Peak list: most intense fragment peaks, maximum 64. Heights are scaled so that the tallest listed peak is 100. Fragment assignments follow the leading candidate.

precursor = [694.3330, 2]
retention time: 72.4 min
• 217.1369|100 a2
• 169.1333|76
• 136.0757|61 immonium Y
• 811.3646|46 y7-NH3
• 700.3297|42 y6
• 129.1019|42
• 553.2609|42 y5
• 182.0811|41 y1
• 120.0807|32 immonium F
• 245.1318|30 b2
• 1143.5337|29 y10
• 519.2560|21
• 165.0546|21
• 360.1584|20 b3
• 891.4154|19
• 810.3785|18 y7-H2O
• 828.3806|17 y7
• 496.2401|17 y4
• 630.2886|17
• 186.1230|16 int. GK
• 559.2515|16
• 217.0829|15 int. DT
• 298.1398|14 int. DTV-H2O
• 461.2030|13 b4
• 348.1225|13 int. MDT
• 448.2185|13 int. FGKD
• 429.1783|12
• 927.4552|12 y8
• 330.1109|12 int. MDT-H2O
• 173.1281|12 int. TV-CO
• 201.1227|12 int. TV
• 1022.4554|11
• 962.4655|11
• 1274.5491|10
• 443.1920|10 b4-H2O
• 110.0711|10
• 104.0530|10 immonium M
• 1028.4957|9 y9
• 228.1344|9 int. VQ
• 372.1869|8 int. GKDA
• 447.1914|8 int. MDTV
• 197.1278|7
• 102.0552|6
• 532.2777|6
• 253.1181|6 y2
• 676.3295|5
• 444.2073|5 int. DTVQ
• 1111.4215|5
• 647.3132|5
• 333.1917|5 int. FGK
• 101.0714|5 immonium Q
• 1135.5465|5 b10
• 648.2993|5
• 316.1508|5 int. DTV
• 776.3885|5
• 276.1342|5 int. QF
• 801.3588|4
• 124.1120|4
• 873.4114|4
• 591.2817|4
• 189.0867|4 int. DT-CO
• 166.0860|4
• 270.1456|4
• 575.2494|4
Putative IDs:
#1 IMDTVQFGKDAY: almost certain
Calculated mass: 1386.6490 Da
Precursor mass error: +1.8 ppm
Intensity explained: 68%
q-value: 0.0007
Neutral mass: 1386.651 Da

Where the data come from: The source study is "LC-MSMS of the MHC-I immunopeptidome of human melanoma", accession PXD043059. Source species: Homo sapiens. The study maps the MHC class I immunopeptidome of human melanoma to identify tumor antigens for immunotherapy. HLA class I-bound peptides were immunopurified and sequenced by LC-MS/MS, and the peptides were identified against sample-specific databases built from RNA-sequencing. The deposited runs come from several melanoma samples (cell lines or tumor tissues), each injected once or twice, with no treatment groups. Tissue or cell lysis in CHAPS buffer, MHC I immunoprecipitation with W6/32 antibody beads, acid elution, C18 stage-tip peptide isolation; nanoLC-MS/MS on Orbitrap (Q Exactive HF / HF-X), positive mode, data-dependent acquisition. Measurement was carried out with no protease digestion.